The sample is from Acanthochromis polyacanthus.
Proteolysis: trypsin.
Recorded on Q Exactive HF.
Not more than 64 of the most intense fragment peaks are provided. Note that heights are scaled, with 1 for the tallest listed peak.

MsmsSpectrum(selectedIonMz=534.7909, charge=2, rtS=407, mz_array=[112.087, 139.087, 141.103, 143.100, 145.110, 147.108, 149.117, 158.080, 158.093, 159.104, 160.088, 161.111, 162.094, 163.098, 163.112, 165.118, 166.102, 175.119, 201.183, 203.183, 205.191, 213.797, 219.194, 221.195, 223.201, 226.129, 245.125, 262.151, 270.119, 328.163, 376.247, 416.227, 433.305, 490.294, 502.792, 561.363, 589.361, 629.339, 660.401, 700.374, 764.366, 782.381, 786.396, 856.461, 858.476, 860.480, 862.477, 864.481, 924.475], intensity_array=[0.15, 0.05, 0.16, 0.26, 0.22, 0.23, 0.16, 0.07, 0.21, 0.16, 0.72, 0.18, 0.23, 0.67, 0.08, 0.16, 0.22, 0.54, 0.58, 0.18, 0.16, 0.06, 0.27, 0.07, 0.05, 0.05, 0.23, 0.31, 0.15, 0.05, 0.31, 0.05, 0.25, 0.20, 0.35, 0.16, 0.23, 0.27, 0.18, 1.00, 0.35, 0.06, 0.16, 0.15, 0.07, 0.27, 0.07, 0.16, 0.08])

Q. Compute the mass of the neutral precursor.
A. With 1.00728 as the proton mass, (m/z − 1.00728) × 2 = 1067.567 Da.

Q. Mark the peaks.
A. {"175.119": "y_1", "502.792": "parent-CH4SO²⁺", "262.151": "y_2", "376.247": "b_1", "629.339": "y_6-CH4SO", "245.125": "y_2-NH3", "589.361": "b_3", "158.093": "y_1-NH3", "490.294": "b_2", "660.401": "b_4", "561.363": "a_3", "112.087": "imm R-NH3", "416.227": "y_4-CH4SO"}

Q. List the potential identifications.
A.
- (+304.21)-ANVAM(+15.99)SR | 99%

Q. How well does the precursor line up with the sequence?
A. The deviation from the calculated m/z of 534.7923 is -2.6 ppm.

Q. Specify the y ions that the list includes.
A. y1 and y2.

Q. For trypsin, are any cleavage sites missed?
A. Zero missed sites.

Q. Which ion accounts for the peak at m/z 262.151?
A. The ion y_2 accounts for m/z 262.151: the last 2 residues (SR), charge 1+.